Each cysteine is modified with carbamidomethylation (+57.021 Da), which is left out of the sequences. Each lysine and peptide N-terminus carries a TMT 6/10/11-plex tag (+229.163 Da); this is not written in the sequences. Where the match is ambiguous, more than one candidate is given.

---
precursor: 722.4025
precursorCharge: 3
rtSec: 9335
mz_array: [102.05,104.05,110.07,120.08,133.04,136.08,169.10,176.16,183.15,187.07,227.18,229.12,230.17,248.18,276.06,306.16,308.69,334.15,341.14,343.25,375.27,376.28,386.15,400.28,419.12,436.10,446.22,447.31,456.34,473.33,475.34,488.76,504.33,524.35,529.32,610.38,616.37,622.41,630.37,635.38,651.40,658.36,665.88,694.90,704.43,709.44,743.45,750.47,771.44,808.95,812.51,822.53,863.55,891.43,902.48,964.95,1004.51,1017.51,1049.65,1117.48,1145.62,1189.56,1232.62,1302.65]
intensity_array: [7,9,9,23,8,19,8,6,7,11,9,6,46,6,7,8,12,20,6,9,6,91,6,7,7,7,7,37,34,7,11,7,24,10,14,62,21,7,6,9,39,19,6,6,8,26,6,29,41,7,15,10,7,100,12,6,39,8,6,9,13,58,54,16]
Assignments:
102.05  Imm-E
104.05  Imm-M
120.08  Imm-F
230.17  cleaved tag
376.28  y1
419.12  int MDGD
504.33  y2
529.32  b3
651.40  y3
658.36  b4
743.45  a5
750.47  y4
771.44  b5
863.55  y5
902.48  b6
1017.51  b7
1189.56  b9
1302.65  b10
Peptide matches:
- ALDELMDGDIIVFQK - secure
Modifications: only the fixed ones
Elemental formula: C92[13C]8H163N19[15N]2O29S
Calculated monoisotopic mass: 2164.1855 Da
Precursor error: +0.1 ppm
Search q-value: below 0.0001
Neutral mass: 2164.186 Da
Order not fixed by the main ion series: A1-D3, G8-D9

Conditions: Sample from Felis catus. The sample: material: kidney cortex. Protease for the digest: trypsin. Note that the instrument was Orbitrap Fusion Lumos.